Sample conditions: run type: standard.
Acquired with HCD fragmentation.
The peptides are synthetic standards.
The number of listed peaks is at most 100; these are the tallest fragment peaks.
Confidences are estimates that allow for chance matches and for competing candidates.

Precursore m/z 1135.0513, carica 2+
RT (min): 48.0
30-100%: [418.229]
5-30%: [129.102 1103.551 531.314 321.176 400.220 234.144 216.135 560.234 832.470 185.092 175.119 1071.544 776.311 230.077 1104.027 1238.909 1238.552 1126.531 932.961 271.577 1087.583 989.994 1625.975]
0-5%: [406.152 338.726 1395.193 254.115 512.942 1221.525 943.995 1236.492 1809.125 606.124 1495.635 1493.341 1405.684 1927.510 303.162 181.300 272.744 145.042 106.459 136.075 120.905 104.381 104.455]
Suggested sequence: DNSKDSEYWQALTTVIPSSK - 90%
Modified residues: none | Calculated monoisotopic mass: 2268.0910 Da | Error: -1.3 ppm | Bonds covered: 8 of 19
Fragment matches:
y1-H2O: 129.102
immonium Y: 136.075
internal PS: 185.092
y2-H2O: 216.135
b2: 230.077
y2: 234.144
y3-H2O: 303.162
y3: 321.176
y4-H2O: 400.220
y4: 418.229
y5: 531.314
b5: 560.234
b7: 776.311
y8: 832.470
prec-NH3++: 1126.531
b10-NH3: 1236.492